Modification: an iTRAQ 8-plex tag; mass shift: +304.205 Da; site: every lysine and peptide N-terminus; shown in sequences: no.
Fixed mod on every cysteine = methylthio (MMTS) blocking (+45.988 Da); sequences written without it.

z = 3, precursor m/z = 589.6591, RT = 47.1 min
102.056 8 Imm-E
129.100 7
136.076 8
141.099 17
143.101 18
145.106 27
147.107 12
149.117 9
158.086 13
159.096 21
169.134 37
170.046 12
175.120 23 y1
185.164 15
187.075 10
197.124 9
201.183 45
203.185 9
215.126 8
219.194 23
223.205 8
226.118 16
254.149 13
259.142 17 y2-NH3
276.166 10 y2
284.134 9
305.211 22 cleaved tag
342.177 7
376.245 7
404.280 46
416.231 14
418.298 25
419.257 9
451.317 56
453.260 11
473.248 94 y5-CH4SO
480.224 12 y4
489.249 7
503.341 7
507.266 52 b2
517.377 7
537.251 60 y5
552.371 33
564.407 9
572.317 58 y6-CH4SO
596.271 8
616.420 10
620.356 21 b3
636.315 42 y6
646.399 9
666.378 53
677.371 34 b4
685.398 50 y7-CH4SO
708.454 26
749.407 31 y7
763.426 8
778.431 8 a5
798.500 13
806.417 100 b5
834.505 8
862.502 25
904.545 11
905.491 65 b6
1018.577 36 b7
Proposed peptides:
  SDIGEVILVGGM[+15.9949]TR: almost certain, 99%
Share of listed intensity explained: 50%
Precursor neutral mass: 1765.955 Da
Order not fixed by the main ion series: S1-D2, G11-M12

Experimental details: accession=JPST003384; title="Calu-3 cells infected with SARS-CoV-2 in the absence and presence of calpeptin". In terms of species, the sample is from Homo sapiens. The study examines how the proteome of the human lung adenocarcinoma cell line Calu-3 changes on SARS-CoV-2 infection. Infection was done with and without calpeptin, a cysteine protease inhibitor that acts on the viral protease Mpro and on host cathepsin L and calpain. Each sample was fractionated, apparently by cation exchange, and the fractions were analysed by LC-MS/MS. Recorded for this sample: strain: Calu-3; material: cells. For digestion, trypsin was used. Analysis was carried out on TripleTOF 5600.